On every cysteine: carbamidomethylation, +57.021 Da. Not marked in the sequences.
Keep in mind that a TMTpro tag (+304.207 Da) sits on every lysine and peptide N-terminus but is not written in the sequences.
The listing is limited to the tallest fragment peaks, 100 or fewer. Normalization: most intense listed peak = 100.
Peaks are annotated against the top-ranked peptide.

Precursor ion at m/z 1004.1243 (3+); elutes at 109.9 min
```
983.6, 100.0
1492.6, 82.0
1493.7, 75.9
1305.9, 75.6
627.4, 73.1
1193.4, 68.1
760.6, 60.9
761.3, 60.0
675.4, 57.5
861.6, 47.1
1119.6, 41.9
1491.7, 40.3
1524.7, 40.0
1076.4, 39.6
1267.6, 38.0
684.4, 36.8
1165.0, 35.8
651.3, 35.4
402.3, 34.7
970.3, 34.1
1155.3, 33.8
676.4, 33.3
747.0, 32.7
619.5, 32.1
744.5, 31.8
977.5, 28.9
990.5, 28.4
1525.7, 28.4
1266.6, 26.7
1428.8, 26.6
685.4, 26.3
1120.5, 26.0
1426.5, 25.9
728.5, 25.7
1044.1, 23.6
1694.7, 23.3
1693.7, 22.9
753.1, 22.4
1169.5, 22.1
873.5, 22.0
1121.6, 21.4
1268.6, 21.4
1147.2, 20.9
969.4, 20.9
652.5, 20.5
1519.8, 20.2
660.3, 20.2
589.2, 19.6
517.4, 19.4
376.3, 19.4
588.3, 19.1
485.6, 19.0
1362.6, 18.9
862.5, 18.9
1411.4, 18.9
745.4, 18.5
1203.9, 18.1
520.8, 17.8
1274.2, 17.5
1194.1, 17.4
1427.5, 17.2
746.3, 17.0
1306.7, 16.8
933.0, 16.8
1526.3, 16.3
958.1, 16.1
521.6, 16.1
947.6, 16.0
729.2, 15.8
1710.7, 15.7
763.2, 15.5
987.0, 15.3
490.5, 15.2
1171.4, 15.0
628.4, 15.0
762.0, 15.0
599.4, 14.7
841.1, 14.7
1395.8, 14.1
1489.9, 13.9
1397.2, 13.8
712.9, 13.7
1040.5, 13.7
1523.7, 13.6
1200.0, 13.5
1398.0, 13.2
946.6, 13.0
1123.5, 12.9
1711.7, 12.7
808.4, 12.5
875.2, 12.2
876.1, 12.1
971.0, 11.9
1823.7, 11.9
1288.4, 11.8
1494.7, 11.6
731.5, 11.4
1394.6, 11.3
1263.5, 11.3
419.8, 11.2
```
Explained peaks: {"402.3": "y3 +LNR", "517.4": "y4 +D", "588.3": "y5 +A", "675.4": "y6 +S", "861.6": "y7 +W", "990.5": "y8 +E", "1119.6": "y9 +E", "1266.6": "y10 +F", "1394.6": "y11 +Q", "1491.7": "y12 +P", "376.3": "b1 +A", "490.5": "b2 +N", "627.4": "b3 +H", "684.4": "b4 +G", "419.8": "b6++ +PG", "520.8": "b8++ +MA", "651.3": "b10++ +M(ox)N", "1519.8": "b11 +W(diox)", "760.6": "b11++", "946.6": "b14++ +PQF", "599.4": "a3", "628.4": "b3 13C", "676.4": "y6 13C", "862.5": "y7 13C", "1120.5": "y9 13C"}
Rank 1: ANHGPGMAM(ox)NW(diox)PQFEEWSADLNR, 0.90
Mods: oxidation on M9 and dioxidation on W11; Elemental formula: C124[13C]7H189N35[15N]2O41S2; Precursor mass error: +1.7 ppm; Intensity explained: 29%; Bonds covered: 17 of 22; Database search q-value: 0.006; Protein: Protein kinase C and casein kinase substrate in neurons protein 2 (PACSIN2, Q9UNF0); Protein's organism: Homo sapiens; Observed mass: 3009.351 Da; Residues the ladder does not order: P5-G6, M7-A8, M9-N10, L21-R23

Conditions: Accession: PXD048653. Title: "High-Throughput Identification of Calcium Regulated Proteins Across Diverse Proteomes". The material is from Homo sapiens. Recorded for this sample: strain: HEK293T; material: cell lysate, soluble fraction after heating; treatment: thermal gradient 42-62 °C (PISA); fraction: 3. Proteolytic enzyme: trypsin. MS/MS on Orbitrap Eclipse, fragmentation by CID. Fragment tolerance: 0.5 m/z.